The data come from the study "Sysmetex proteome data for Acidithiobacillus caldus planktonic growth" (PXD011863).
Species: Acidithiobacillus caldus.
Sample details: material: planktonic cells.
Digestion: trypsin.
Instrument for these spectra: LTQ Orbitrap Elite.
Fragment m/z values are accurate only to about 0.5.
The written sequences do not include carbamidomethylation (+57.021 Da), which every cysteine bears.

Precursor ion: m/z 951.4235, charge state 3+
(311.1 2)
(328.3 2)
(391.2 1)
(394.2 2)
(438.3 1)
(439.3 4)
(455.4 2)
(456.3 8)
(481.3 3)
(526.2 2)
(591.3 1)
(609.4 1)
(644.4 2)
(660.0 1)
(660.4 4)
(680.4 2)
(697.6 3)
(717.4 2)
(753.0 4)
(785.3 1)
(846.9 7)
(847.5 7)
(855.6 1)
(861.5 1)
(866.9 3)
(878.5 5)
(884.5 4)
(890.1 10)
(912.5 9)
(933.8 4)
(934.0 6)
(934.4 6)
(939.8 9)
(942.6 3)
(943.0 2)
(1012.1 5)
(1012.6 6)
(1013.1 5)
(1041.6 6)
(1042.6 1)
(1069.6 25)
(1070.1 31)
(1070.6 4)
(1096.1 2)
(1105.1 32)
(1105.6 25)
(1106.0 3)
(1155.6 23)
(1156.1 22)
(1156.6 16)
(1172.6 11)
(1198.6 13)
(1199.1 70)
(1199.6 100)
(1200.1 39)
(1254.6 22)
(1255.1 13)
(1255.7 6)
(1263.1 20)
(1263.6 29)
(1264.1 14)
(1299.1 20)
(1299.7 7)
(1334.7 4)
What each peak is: 391.2: y3 +N(+0.98)EK; 660.4: y12^2; 753.0: y14^2 +AN; 912.5: y17^2 +MST; 1012.1: y19^2 +QA; 1069.6: y20^2 +D; 1105.1: y21^2 +A; 1155.6: y22^2 +T; 1199.1: y23^2 +S; 1263.1: y24^2 +Q; 890.1: y26^3 +AA; 456.3: b5; 1096.1: y21-H2O^2; 311.1: b4-NH3; 439.3: b5-NH3; 526.2: b6-NH3
Sequence: ANAAQSTADQAMSTANSANQKAEEAN(+0.98)EK
Certainty: 70%
Other candidates: ANAAQSTADQAMSTANSANQ(+0.98)KAEEANEK (prob. 5%); ANAAQSTADQAMSTANSAN(+0.98)QKAEEANEK (prob. 5%); other (prob. 20%)
The doubt is over which residue is modified.
Observed mass: 2851.249 Da